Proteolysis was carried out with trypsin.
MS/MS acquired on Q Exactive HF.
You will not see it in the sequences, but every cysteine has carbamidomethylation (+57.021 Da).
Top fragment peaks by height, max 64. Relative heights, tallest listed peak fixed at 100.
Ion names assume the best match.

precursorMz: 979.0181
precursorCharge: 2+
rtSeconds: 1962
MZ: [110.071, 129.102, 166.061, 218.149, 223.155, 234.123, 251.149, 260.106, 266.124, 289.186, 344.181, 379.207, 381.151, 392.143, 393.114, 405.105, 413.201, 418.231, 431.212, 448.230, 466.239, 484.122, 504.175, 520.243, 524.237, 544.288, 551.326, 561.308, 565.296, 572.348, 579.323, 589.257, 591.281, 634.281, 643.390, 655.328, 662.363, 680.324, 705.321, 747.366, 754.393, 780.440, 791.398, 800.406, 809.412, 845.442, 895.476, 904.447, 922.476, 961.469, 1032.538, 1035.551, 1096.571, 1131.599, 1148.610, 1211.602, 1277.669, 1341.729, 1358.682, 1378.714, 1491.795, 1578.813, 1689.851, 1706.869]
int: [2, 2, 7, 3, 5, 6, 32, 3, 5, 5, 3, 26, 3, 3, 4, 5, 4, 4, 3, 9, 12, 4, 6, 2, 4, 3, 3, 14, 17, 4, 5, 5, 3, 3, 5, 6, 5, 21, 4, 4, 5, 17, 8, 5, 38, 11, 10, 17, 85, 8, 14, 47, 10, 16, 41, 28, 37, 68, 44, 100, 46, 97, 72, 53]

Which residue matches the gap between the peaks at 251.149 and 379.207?
For a gap of 128.058, the match is glutamine (Q), with residue mass 128.059.

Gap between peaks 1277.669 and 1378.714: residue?
It works out to 101.045, which fits threonine (T) (residue mass 101.048).

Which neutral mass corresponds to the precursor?
1956.022 Da = 2 × (m/z − 1.00728).

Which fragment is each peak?
218.149 [y2] | 289.186 [y3] | 418.231 [y4] | 565.296 [y5] | 680.324 [y6] | 1035.551 [y9] | 1277.669 [y11] | 1378.714 [y12] | 1491.795 [y13] | 251.149 [b2] | 379.207 [b3] | 466.239 [b4] | 579.323 [b5] | 809.412 [b7] | 129.102 [y1-H2O] | 904.447 [y8-H2O] | 1689.851 [y15-NH3] | 845.442 [y15-NH3++] | 448.230 [b4-H2O] | 561.308 [b5-H2O] | 662.363 [b6-H2O] | 791.398 [b7-H2O] | 223.155 [a2] | 551.326 [a5] | 266.124 [internal HQ] | 344.181 [internal ITE] | 392.143 [internal DFE] | 431.212 [internal SITE] | 110.071 [imm H]

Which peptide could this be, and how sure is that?
IHQSITEILNKDFEAAK - very high

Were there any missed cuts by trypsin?
1 missed: after K11.

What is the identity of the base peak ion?
m/z 1378.714, ion y12, the last 12 residues (TEILNKDFEAAK), charge 1+.

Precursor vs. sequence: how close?
Expected m/z 979.0231; deviation -5.1 ppm.